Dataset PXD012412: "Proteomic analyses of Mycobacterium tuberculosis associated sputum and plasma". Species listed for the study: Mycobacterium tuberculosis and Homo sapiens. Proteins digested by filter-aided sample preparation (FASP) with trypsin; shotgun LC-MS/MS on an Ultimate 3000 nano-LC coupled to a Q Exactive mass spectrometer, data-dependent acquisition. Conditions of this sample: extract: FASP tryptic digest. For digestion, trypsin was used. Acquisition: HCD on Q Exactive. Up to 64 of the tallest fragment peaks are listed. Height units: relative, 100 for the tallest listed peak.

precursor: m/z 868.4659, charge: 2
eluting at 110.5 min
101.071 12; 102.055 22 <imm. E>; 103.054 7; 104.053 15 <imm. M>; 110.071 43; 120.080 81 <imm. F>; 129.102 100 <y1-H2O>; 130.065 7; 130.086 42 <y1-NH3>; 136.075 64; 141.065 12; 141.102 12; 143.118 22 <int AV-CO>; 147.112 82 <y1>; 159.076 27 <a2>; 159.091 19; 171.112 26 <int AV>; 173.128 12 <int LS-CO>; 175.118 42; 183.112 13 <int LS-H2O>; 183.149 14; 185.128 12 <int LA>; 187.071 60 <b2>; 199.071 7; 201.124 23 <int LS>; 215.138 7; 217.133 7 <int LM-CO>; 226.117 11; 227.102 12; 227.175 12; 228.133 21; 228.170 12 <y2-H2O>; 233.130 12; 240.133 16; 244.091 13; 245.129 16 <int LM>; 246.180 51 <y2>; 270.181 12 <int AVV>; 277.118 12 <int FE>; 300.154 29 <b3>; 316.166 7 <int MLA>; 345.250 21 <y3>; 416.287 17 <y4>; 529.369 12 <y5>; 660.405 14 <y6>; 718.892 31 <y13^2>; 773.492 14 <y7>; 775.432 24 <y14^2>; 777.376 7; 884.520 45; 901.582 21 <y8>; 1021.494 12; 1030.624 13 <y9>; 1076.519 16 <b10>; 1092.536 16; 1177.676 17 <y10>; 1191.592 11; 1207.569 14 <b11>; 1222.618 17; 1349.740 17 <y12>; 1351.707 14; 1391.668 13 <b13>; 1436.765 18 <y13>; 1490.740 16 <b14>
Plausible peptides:
1. GELSGDFEKLMLAVVK | 99%
Modified residues: none | Molecular formula: C78H130N18O24S | Matched intensity: 67% | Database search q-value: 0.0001 | From protein: Annexin A6 (ANXA6, P08133) | Location: 232-247 | Order not fixed by the main ion series: G1-E2, G5-D6